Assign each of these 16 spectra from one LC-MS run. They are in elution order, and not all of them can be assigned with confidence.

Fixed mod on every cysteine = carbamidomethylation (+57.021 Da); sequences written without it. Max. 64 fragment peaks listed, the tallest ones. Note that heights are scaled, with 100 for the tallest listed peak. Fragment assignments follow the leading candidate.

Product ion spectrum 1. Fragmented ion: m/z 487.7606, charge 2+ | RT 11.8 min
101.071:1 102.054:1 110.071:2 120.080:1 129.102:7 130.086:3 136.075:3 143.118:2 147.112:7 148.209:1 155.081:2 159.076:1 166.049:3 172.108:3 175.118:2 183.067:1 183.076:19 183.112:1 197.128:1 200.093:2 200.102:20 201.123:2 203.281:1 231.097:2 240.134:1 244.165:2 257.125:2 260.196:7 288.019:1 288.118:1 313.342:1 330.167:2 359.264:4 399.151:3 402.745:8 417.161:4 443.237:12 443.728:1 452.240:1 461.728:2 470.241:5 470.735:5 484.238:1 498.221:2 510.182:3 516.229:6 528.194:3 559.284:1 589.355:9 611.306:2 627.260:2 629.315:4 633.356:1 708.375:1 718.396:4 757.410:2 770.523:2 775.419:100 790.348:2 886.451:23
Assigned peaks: 147.112 (y1) | 260.196 (y2) | 359.264 (y3) | 589.355 (y5) | 718.396 (y6) | 775.419 (y7) | 452.240 (y8++) | 200.102 (b2) | 257.125 (b3) | 129.102 (y1-H2O) | 130.086 (y1-NH3) | 757.410 (y7-H2O) | 886.451 (y8-NH3) | 443.237 (y8-H2O++) | 443.728 (y8-NH3++) | 183.076 (b2-NH3) | 172.108 (a2) | 231.097 (ET internal) | 288.118 (GET internal) | 330.167 (TEV internal) | 417.161 (GETE internal) | 101.071 (imm(Q)) | 102.054 (imm(E))
Best candidate: AQGETEVLK, very strong

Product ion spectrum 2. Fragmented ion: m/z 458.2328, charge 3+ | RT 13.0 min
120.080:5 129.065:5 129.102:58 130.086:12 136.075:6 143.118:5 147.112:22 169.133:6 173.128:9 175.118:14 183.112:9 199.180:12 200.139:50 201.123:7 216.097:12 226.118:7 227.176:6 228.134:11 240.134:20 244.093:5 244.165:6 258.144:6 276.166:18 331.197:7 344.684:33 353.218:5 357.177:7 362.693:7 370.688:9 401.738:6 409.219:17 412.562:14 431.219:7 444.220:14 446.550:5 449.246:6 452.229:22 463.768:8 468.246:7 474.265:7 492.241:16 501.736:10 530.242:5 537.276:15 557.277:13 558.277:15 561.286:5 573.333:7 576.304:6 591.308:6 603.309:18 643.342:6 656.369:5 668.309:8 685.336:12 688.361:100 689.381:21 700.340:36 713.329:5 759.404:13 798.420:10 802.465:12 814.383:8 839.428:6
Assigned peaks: 147.112 (y1) | 474.265 (y4) | 603.309 (y5) | 370.688 (y6++) | 444.220 (y7++) | 501.736 (y8++) | 558.277 (y9++) | 258.144 (b2) | 129.102 (y1-H2O) | 130.086 (y1-NH3) | 240.134 (b2-H2O) | 353.218 (b3-H2O) | 468.246 (b4-H2O) | 452.229 (precursor-H2O+++) | 120.080 (imm(F))
Best candidate: EKLDFHEAQQK, very strong

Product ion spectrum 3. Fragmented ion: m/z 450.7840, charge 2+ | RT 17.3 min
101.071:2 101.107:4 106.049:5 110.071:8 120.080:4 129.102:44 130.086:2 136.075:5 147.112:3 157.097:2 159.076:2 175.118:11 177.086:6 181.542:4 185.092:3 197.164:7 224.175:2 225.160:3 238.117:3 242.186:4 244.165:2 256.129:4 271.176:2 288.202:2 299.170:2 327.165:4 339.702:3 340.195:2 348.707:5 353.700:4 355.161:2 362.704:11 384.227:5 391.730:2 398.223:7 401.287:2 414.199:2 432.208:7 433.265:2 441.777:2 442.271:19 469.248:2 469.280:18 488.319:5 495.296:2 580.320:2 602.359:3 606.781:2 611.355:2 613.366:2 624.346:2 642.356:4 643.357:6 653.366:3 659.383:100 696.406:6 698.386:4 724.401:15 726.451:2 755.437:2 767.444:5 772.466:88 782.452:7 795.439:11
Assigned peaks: 175.118 (y1) | 288.202 (y2) | 401.287 (y3) | 488.319 (y4) | 602.359 (y5) | 659.383 (y6) | 772.466 (y7) | 242.186 (b2) | 613.366 (b6) | 726.451 (b7) | 271.176 (y2-NH3) | 642.356 (y6-NH3) | 755.437 (y7-NH3) | 224.175 (b2-H2O) | 225.160 (b2-NH3) | 101.107 (a1) | 441.777 (precursor-H2O++) | 442.271 (precursor-NH3++)
Best candidate: KLGNSLLR, very strong

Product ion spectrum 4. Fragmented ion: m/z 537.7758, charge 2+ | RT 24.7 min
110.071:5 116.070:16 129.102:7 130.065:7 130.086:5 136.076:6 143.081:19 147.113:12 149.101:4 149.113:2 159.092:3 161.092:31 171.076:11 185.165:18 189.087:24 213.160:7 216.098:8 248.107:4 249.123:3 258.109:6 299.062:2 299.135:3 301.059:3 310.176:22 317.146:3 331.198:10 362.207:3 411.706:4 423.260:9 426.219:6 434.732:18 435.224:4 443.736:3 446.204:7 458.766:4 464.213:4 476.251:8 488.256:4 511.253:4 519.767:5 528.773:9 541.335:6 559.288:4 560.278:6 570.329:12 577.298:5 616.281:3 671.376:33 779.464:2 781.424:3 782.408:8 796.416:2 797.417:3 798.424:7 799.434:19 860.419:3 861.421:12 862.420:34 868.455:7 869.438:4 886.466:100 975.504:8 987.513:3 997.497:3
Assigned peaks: 147.113 (y1) | 310.176 (y2) | 423.260 (y3) | 570.329 (y4) | 671.376 (y5) | 799.434 (y6) | 886.466 (y7) | 443.736 (y7++) | 987.513 (y8) | 189.087 (b2) | 129.102 (y1-H2O) | 130.086 (y1-NH3) | 781.424 (y6-H2O) | 782.408 (y6-NH3) | 868.455 (y7-H2O) | 869.438 (y7-NH3) | 434.732 (y7-H2O++) | 435.224 (y7-NH3++) | 171.076 (b2-H2O) | 258.109 (b3-H2O) | 161.092 (a2) | 528.773 (precursor-H2O++) | 216.098 (SQ internal) | 249.123 (TF internal) | 299.135 (TSQ-H2O internal) | 317.146 (TSQ internal) | 362.207 (TFI internal) | 464.213 (SQTF internal) | 136.076 (imm(Y))
Best candidate: STSQTFIYK, very strong

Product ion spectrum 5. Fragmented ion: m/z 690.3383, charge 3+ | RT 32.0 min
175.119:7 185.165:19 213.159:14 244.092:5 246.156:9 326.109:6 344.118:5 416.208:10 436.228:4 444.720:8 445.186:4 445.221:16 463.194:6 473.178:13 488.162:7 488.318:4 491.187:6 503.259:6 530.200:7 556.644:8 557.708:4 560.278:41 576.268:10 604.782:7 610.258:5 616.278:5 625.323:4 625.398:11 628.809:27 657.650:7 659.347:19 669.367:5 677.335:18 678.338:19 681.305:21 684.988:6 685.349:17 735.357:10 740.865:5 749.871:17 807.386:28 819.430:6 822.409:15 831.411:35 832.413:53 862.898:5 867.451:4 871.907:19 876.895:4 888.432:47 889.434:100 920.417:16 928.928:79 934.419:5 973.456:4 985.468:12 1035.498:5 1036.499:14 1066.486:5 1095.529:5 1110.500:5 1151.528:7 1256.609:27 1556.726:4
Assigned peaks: 973.456 (y8) | 1256.609 (y11) | 628.809 (y11++) | 685.349 (y12++) | 749.871 (y13++) | 807.386 (y14++) | 871.907 (y15++) | 928.928 (y16++) | 985.468 (y17++) | 213.159 (b2) | 740.865 (y13-H2O++) | 862.898 (y15-H2O++) | 920.417 (y16-NH3++) | 888.432 (b16-H2O++) | 185.165 (a2) | 488.162 (NEDE internal)
Best candidate: VLNEDELPSVRPEEEGEK, strong

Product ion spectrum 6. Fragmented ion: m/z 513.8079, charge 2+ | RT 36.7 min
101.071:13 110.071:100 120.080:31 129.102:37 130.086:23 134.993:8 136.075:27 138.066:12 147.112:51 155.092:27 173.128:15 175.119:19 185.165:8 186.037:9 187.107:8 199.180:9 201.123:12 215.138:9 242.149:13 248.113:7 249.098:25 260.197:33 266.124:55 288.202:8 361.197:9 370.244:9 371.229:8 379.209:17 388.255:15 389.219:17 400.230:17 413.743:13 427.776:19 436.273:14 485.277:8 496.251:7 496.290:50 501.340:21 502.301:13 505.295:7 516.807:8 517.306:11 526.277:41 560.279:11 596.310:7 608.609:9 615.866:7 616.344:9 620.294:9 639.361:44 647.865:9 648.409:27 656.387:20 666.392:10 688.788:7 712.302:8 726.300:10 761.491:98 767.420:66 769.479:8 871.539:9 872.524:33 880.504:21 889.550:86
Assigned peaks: 147.112 (y1) | 260.197 (y2) | 388.255 (y3) | 501.340 (y4) | 648.409 (y5) | 761.491 (y6) | 889.550 (y7) | 266.124 (b2) | 379.209 (b3) | 526.277 (b4) | 639.361 (b5) | 767.420 (b6) | 880.504 (b7) | 129.102 (y1-H2O) | 130.086 (y1-NH3) | 370.244 (y3-H2O) | 371.229 (y3-NH3) | 872.524 (y7-NH3) | 248.113 (b2-H2O) | 249.098 (b2-NH3) | 361.197 (b3-H2O) | 505.295 (precursor-NH3++) | 242.149 (QL internal) | 389.219 (QLF internal) | 502.301 (QLFL internal) | 101.071 (imm(Q)) | 110.071 (imm(H)) | 120.080 (imm(F))
Best candidate: HQLFLQLK, very strong

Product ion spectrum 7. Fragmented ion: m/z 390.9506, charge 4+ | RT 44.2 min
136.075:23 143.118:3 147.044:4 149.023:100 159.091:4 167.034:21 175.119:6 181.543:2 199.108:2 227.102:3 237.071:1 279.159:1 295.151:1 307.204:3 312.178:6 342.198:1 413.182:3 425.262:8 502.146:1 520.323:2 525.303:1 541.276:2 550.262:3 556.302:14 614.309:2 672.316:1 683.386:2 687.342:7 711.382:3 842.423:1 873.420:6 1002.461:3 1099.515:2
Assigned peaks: 175.119 (y1) | 312.178 (y2) | 425.262 (y3) | 556.302 (y4) | 687.342 (y5) | 873.420 (y6) | 1002.461 (y7) | 1099.515 (y8) | 550.262 (y8++) | 614.309 (y9++) | 295.151 (y2-NH3) | 413.182 (PEW internal) | 541.276 (KPEW internal) | 136.075 (imm(Y)) | 159.091 (imm(W))
Best candidate: YGIKPEWMMIHR, very strong

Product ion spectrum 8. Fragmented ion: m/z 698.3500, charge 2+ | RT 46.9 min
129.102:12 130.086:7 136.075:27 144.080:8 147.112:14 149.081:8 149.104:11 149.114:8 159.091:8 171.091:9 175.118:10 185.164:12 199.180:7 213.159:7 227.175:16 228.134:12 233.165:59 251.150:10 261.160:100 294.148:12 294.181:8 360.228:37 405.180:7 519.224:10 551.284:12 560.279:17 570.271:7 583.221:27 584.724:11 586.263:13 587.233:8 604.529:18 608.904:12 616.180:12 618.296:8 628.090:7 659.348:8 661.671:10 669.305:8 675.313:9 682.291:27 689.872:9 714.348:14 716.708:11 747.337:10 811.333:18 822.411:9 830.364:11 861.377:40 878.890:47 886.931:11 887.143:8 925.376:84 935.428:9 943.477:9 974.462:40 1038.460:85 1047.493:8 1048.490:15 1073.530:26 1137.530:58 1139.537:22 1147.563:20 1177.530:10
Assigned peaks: 147.112 (y1) | 294.148 (y2) | 1048.490 (y9) | 261.160 (b2) | 129.102 (y1-H2O) | 130.086 (y1-NH3) | 405.180 (y3-H2O) | 943.477 (y8-H2O) | 233.165 (a2)
Best candidate: LFSSSRPPTEM(+15.99)K, strong

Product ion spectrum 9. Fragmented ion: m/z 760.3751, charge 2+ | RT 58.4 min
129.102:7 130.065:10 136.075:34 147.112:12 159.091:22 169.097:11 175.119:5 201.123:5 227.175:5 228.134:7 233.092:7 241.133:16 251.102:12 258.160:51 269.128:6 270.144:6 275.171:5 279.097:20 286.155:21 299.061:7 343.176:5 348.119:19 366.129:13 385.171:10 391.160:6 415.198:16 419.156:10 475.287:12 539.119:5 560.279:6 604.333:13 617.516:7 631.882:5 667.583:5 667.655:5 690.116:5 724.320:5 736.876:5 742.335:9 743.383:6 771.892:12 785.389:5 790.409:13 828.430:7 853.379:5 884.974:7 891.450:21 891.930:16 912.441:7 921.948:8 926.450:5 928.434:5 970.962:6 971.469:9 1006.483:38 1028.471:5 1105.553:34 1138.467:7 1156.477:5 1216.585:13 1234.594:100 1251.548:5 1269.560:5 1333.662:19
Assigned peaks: 147.112 (y1) | 275.171 (y2) | 475.287 (y4) | 604.333 (y5) | 790.409 (y6) | 891.450 (y7) | 1006.483 (y8) | 1105.553 (y9) | 1234.594 (y10) | 1333.662 (y11) | 286.155 (b2) | 415.198 (b3) | 129.102 (y1-H2O) | 1216.585 (y10-H2O) | 258.160 (a2) | 201.123 (SL internal) | 159.091 (imm(W))
Best candidate: WVEVDTWESLQK, very strong

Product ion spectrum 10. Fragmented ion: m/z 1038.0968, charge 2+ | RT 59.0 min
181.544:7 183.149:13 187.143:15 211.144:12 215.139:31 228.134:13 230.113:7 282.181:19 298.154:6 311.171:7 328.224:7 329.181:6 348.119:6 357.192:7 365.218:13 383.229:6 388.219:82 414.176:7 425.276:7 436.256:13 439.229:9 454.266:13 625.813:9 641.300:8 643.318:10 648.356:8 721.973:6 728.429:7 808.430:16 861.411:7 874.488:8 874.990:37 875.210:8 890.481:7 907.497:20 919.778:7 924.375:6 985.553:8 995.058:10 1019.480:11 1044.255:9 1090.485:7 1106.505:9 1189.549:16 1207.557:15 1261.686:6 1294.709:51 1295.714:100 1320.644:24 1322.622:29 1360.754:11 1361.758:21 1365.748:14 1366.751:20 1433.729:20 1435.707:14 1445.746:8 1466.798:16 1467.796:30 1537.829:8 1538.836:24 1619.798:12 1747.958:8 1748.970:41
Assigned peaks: 388.219 (y4) | 728.429 (y7) | 1294.709 (y12) | 1365.748 (y13) | 1466.798 (y14) | 1537.829 (y15) | 1747.958 (y17) | 874.488 (y17++) | 215.139 (b2) | 328.224 (b3) | 425.276 (b4) | 187.143 (a2) | 282.181 (PLA internal) | 311.171 (PNV internal) | 383.229 (PLAT internal) | 439.229 (PNVQ internal) | 454.266 (PLATA internal) | 1366.751 (y13 13C)
Best candidate: TIIPLATAPNVQQIQVPGSK, strong

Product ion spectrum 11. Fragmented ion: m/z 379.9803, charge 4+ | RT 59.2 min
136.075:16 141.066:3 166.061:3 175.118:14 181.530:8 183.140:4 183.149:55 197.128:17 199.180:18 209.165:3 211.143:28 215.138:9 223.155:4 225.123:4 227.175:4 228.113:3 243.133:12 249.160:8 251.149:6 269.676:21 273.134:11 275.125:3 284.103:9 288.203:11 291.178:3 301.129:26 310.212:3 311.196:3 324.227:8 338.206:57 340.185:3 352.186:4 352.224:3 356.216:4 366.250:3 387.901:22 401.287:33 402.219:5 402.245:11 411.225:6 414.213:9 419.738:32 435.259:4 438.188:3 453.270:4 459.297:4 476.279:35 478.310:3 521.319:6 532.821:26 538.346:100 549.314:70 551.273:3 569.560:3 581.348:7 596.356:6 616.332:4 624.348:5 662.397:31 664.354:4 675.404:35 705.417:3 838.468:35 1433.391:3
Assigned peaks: 175.118 (y1) | 288.203 (y2) | 401.287 (y3) | 538.346 (y4) | 269.676 (y4++) | 675.404 (y5) | 338.206 (y5++) | 838.468 (y6) | 419.738 (y6++) | 476.279 (y7++) | 532.821 (y8++) | 581.348 (y9++) | 387.901 (y9+++) | 291.178 (y9++++) | 243.133 (b2) | 356.216 (b3) | 453.270 (b4) | 521.319 (y4-NH3) | 411.225 (y6-NH3++) | 225.123 (b2-H2O) | 435.259 (b4-H2O) | 215.138 (a2) | 183.149 (LP-CO internal) | 199.180 (LL-CO internal) | 211.143 (LP internal) | 223.155 (HL-CO internal) | 227.175 (LL internal) | 251.149 (HL internal) | 273.134 (YH-CO internal) | 275.125 (HH internal) | 301.129 (YH internal) | 324.227 (LLP internal) | 414.213 (IYH internal) | 438.188 (YHH internal) | 551.273 (IYHH internal) | 624.348 (PLIYH internal) | 136.075 (imm(Y))
Best candidate: ELLPLIYHHLLR, very strong

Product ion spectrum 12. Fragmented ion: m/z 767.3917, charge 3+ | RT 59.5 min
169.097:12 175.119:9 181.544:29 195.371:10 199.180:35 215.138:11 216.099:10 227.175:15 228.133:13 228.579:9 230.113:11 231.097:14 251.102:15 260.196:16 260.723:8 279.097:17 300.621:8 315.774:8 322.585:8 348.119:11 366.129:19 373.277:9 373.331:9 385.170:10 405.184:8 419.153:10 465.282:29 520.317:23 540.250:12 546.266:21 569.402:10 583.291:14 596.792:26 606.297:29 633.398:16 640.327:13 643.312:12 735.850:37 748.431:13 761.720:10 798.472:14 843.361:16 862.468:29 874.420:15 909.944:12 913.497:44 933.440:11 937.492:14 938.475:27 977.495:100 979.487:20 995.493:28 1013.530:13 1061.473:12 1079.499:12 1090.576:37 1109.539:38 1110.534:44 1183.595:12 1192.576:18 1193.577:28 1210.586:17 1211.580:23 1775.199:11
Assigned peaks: no assignments
Best candidate: no reliable match

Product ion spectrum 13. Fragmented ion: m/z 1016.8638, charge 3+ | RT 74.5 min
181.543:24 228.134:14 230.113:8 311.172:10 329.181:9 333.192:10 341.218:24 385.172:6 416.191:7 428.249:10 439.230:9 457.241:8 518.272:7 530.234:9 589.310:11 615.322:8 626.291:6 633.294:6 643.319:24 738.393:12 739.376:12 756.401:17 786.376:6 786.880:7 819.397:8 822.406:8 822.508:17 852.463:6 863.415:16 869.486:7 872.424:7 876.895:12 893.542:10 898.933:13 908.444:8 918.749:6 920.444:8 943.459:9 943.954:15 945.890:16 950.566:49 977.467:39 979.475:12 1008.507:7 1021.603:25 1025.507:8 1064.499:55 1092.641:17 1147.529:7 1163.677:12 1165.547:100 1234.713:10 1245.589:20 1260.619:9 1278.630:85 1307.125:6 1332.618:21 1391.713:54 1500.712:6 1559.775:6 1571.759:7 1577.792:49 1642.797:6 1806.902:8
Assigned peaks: 341.218 (y3) | 428.249 (y4) | 822.508 (y8) | 893.542 (y9) | 950.566 (y10) | 1021.603 (y11) | 1092.641 (y12) | 1163.677 (y13) | 1234.713 (y14) | 1025.507 (b9) | 1245.589 (b11) | 1332.618 (b12) | 1500.712 (b14) | 1571.759 (b15) | 786.376 (b15++) | 1642.797 (b16) | 872.424 (b17++) | 943.459 (b19++) | 863.415 (b17-H2O++) | 898.933 (b18-H2O++) | 311.172 (PAAA internal) | 786.880 (b15++ 13C) | 943.954 (b19++ 13C)
Best candidate: RPSYSSSLFGYSPAAATAAAAAGAPALLSPPK, very strong
Apparently also in the isolation window: INTQWLLTSGTTEANAWK, charge 2, m/z 1017.52; its peaks: 228.134 (b2) | 329.181 (b3) | 333.192 (y2) | 457.241 (b4) | 518.272 (y4) | 589.310 (y5) | 643.319 (b5) | 756.401 (b6) | 819.397 (y7) | 869.486 (b7) | 920.444 (y8) | 977.467 (y9) | 1064.499 (y10) | 1165.547 (y11) | 1278.630 (y12) | 1391.713 (y13) | 1577.792 (y14) | 1806.902 (y16)

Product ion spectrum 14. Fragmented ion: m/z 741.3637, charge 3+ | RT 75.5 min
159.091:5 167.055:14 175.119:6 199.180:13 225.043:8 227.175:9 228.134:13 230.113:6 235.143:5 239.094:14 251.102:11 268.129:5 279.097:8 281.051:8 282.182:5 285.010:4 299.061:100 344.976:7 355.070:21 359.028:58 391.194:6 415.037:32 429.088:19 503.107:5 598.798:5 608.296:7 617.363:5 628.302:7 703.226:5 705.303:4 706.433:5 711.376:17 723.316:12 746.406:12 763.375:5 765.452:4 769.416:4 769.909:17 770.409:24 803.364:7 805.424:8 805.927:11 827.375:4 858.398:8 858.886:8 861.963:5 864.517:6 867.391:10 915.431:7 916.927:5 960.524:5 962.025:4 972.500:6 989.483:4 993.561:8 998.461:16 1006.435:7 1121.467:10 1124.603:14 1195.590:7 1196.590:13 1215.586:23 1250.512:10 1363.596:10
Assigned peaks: 1006.435 (y8) | 1121.467 (y9) | 1250.512 (y10) | 1363.596 (y11) | 803.364 (y13++) | 867.391 (y14++) | 916.927 (y15++) | 998.461 (y16++) | 227.175 (b2) | 617.363 (b5) | 746.406 (b6) | 858.398 (y14-H2O++) | 858.886 (y14-NH3++) | 199.180 (a2)
Best candidate: LLYVQELLEDGQM(+15.99)DQFHK, very strong

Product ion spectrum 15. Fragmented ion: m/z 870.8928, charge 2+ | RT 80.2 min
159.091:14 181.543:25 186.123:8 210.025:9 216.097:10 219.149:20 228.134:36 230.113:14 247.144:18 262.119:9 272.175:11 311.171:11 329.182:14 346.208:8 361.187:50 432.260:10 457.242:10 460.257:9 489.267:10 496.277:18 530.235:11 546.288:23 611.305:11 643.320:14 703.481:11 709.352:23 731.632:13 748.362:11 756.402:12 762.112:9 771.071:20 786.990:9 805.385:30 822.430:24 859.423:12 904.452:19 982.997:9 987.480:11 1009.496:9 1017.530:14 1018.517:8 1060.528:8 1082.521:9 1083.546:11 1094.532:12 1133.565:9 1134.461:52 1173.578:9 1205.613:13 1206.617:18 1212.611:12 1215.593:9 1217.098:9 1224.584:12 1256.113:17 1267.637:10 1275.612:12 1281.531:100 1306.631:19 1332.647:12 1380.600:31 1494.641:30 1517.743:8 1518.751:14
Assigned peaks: no assignments
Best candidate: unidentified

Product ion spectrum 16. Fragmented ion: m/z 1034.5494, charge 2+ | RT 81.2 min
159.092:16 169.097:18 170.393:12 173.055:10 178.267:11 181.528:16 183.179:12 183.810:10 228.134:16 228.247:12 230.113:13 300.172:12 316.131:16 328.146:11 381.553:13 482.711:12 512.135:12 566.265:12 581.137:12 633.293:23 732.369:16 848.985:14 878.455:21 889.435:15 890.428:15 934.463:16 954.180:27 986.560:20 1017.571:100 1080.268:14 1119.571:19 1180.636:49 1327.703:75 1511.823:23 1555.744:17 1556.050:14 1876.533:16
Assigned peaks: 1017.571 (y10) | 1180.636 (y11) | 1327.703 (y12) | 1511.823 (y14) | 878.455 (y16++) | 316.131 (APM(+15.99) internal)
Best candidate: LQAPM(+15.99)ALFYPATFGIVGQK, strong

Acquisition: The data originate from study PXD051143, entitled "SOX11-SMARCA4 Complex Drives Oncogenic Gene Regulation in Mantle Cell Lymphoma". Taxonomy: Homo sapiens. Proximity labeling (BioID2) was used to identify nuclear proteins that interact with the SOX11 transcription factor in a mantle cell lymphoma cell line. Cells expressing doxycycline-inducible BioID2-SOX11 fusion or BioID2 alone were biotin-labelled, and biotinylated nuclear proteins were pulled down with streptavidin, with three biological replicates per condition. Sample details: strain: JVM2; material: nuclear protein extract; genotype: BioID2-SOX11 fusion; treatment: doxycycline 0.1 ug/mL and biotin 50 uM; time: 24 h; extract: streptavidin pull-down of biotinylated proteins. enzyme=trypsin. Setup: Orbitrap Fusion Lumos, HCD.